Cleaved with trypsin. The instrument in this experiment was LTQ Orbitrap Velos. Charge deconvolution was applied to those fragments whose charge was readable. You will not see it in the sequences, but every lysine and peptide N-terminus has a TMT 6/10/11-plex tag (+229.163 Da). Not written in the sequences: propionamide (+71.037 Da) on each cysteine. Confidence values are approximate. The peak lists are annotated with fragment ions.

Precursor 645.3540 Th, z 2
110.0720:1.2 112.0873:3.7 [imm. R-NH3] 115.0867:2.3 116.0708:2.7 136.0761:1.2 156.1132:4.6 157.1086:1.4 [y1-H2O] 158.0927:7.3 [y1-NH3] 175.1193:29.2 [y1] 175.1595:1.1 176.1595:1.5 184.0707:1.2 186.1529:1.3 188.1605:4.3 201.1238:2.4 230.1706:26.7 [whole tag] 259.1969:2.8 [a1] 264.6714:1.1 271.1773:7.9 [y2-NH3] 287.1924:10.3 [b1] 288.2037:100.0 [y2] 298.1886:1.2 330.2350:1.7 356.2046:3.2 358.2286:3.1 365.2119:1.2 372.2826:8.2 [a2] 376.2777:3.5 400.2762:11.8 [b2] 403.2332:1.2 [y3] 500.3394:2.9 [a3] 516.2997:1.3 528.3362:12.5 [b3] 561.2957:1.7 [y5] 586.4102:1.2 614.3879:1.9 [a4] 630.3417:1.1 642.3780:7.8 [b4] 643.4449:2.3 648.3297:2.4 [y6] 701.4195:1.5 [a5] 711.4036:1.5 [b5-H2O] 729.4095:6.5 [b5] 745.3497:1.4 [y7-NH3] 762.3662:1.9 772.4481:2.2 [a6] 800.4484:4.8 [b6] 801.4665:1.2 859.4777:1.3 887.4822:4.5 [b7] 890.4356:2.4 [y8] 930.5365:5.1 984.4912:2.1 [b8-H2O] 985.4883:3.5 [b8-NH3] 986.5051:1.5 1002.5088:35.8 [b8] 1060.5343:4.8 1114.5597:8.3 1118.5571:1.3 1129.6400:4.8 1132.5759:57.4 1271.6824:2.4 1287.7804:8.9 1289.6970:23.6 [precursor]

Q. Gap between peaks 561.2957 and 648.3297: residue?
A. Peak-to-peak difference 87.0340; matches serine (S), residue mass 87.0320.

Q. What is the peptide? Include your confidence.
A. GLQNSASDLR
Estimated confidence: secure, 99%

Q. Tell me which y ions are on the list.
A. y1, y2, y3, y5, y6 and y8.